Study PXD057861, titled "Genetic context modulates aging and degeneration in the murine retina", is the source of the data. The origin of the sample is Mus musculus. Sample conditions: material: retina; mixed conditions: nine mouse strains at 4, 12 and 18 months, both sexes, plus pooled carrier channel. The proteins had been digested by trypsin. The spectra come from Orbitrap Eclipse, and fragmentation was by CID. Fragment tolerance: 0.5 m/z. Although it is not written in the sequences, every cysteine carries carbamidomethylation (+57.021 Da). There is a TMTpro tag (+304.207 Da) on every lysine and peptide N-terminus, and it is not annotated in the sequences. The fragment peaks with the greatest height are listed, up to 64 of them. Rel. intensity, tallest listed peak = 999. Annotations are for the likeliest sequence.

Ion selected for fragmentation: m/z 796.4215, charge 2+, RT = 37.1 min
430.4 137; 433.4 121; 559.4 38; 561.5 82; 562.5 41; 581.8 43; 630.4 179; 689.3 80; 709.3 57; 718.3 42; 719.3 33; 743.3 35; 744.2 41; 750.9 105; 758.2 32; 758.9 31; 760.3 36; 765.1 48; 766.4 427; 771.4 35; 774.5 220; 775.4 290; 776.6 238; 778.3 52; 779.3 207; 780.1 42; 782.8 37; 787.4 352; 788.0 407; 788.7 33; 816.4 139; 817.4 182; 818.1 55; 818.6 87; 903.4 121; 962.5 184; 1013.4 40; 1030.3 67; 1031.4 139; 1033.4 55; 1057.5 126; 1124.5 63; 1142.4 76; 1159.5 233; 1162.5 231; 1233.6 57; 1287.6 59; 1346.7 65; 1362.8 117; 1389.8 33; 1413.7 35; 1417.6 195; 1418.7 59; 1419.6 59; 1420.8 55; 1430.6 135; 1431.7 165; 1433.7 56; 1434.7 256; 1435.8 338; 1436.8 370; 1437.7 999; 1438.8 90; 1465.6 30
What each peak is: 430.4 = y4 | 559.4 = y5 +E | 630.4 = y6 +A | 903.4 = y9 +SGE | 1031.4 = y10 +Q | 1159.5 = y11 +Q | 433.4 = b1 +Q | 561.5 = b2 +Q | 689.3 = b3 +Q | 962.5 = b6 +SGE | 1033.4 = b7 +A | 1162.5 = b8 +E | 1233.6 = b9 +A | 1346.7 = b10 +L | 1417.6 = b11 +A | 1013.4 = y10-H2O | 1389.8 = a11 | 816.4 = y8 or b5-NH3 | 787.4 = parent-H2O++ | 562.5 = b2 isotope | 1418.7 = b11 isotope
Putative peptide: QQQSGEAEALAR, probability 99%
Elemental formula: C59[13C]7H111N19[15N]2O24
Theoretical neutral mass: 1590.8286 Da
Intensity explained: 30%
Protein match: Nuclear receptor ROR-beta (Rorb, Q8R1B8)
Taxon: Mus musculus